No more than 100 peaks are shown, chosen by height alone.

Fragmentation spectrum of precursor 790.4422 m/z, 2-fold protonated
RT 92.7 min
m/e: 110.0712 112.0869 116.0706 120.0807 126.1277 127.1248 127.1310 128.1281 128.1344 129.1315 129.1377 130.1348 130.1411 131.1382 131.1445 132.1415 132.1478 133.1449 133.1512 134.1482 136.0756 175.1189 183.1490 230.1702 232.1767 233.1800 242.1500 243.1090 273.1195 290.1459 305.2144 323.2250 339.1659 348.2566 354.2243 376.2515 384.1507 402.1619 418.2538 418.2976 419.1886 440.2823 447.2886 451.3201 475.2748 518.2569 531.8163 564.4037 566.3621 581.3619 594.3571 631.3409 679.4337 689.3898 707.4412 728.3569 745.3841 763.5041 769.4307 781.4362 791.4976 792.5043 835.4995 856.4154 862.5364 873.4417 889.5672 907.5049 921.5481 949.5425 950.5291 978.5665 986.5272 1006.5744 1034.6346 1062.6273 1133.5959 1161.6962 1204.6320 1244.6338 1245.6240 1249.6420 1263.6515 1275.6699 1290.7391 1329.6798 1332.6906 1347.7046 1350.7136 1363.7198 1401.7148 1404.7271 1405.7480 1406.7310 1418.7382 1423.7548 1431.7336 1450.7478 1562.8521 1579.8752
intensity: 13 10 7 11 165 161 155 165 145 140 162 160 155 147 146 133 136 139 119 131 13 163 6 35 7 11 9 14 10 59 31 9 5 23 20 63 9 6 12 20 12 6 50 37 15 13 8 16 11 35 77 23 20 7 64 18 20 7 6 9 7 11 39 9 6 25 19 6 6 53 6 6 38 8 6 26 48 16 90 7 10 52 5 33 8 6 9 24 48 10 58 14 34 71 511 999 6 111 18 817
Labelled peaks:
mz,ion
175.1189,y1
290.1459,y2
419.1886,y3
518.2569,y4
631.3409,y5
745.3841,y6
873.4417,y7
986.5272,y8
1133.5959,y9
1204.6320,y10
376.2515,b1
447.2886,b2
594.3571,b3
707.4412,b4
835.4995,b5
949.5425,b6
1062.6273,b7
1161.6962,b8
1290.7391,b9
273.1195,y2-NH3
402.1619,y3-NH3
728.3569,y6-NH3
856.4154,y7-NH3
348.2566,a1
566.3621,a3
921.5481,a6
1034.6346,a7
781.4362,precursor-H2O^2+
1579.8752,precursor
112.0869,imm. R-NH3
120.0807,imm. F
305.2144,tag ion
126.1277,reporter
127.1248,reporter
127.1310,reporter
128.1281,reporter
128.1344,reporter
129.1315,reporter
129.1377,reporter
130.1348,reporter
130.1411,reporter
131.1382,reporter
131.1445,reporter
132.1415,reporter
132.1478,reporter
133.1449,reporter
133.1512,reporter
134.1482,reporter
Likeliest peptide: (tmtpro)-AAFLQNLVEDR
Probability: 0.99
Molecular formula: C64[13C]7H115N17[15N]2O21
Explained intensity: 63%
Precursor neutral mass: 1578.870 Da

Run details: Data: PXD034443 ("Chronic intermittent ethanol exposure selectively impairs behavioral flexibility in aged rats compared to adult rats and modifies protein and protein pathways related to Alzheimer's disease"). Sample species: Rattus norvegicus. Conditions of this sample: material: hippocampus; time: young adult (8 weeks old at start); tmt mix: ethanol gavage and water gavage rats; fraction: 7. Proteins were subjected to digestion with trypsin. Acquired on Q Exactive HF.